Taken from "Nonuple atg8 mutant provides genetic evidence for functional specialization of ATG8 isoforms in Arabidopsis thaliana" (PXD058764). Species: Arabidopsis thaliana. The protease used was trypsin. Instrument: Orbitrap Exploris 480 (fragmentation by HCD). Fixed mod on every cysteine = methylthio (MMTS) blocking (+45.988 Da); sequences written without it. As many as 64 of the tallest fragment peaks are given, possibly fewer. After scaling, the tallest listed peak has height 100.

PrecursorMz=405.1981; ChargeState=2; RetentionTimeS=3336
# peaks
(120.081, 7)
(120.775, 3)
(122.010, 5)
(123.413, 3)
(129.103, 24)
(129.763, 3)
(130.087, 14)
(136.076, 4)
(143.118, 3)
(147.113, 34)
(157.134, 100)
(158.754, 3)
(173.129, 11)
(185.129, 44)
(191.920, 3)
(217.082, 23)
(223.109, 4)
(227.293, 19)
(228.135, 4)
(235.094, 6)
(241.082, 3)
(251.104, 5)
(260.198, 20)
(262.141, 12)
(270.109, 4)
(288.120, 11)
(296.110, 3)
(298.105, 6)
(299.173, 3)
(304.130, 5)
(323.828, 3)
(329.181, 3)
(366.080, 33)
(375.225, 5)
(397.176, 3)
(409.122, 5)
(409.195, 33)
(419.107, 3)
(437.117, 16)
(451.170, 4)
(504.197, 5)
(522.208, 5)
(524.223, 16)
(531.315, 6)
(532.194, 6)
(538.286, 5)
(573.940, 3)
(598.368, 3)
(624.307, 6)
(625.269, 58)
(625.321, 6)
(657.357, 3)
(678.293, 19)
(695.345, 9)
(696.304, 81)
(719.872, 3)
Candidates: {"LATDCLK": 0.99}
Calculated monoisotopic mass: 808.3823 Da | Precursor mass error: -0.8 ppm | Matched intensity: 74% | Backbone bonds with an ion: 6 of 6 | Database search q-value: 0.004
Marked peaks:
a2	157.134
y6	696.304
y5	625.269
b2	185.129
y1	147.113
y3	409.195
int. TDC	366.080
y1-18	129.103
int. TD	217.082
y2	260.198
y6-18	678.293
y4	524.223
int. ATDC	437.117
y1-17	130.087
int. ATD	288.120
b5-18	532.194
y5-18^2+	304.130
int. ATD-18	270.109